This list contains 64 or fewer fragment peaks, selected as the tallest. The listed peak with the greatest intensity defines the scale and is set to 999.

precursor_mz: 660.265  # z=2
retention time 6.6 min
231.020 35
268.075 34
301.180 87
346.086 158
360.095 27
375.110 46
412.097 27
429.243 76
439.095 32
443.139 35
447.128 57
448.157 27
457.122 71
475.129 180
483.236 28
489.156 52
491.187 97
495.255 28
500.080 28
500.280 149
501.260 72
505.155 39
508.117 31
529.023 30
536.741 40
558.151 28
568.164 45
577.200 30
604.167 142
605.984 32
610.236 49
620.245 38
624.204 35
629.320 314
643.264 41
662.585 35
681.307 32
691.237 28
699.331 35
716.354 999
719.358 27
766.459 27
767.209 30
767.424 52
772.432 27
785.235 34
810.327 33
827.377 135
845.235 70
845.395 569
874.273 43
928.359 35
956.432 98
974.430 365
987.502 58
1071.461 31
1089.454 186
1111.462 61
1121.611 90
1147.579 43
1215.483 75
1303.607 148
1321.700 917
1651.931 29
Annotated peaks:
b3: 346.086
y4: 429.243
b4-H2O: 457.122
b4: 475.129
y5: 500.280
b5: 604.167
y6: 629.320
y7-NH3: 699.331
y7: 716.354
y8-H2O: 827.377
y8: 845.395
y9-H2O: 956.432
y9: 974.430
y10-H2O: 1071.461
y10: 1089.454
First choice: DDDEESEAQGPK, probability 0.99
Modified residues: none | Calculated monoisotopic mass: 1318.5161 Da | Backbone bonds with an ion: 7 of 11 | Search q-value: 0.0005 | Precursor neutral mass: 1318.515 Da

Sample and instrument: Organism: Mus musculus. Protease treatment was omitted before the peptides were measured. Acquisition was done on timsTOF Pro.